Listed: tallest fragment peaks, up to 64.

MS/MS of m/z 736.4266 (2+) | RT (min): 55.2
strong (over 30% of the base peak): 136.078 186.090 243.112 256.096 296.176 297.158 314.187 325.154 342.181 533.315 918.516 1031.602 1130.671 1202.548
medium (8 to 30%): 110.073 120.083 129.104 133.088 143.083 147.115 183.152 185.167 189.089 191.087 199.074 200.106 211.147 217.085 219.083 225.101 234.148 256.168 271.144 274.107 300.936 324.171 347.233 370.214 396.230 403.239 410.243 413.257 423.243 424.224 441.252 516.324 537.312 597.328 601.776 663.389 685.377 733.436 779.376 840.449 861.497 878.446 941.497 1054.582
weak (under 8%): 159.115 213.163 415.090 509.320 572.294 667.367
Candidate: ANGVVIGGASIWLSK
Match confidence: secure
Modifications: none
Formula: C67H110N18O19
Calculated mass: 1470.8195 Da
Intensity explained: 57%
Cleavages seen: 11 of 14
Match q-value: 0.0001
Residues the ladder does not order: A1-N2, G8-A9, S10-I11
Annotated peaks:
* 147.12 = y1
* 234.15 = y2
* 347.23 = y3
* 533.32 = y4
* 733.44 = y6
* 861.50 = y8
* 918.52 = y9
* 1031.60 = y10
* 1130.67 = y11
* 186.09 = b2
* 243.11 = b3
* 342.18 = b4
* 441.25 = b5
* 129.10 = y1-H2O
* 225.10 = b3-H2O
* 324.17 = b4-H2O
* 325.15 = b4-NH3
* 423.24 = b5-H2O
* 424.22 = b5-NH3
* 537.31 = b6-NH3
* 314.19 = a4
* 413.26 = a5
* 185.17 = int VI-CO
* 213.16 = int VI
* 256.17 = int GVV
* 271.14 = int NGV
* 370.21 = int NGVV

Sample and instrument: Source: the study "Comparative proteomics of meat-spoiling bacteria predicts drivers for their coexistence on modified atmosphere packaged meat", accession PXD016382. Conditions of this sample: material: bacterial cells; medium: meat simulation medium; time: exponential growth phase. The digestion used trypsin. Fragmentation was carried out by HCD, with Q Exactive HF-X as the instrument.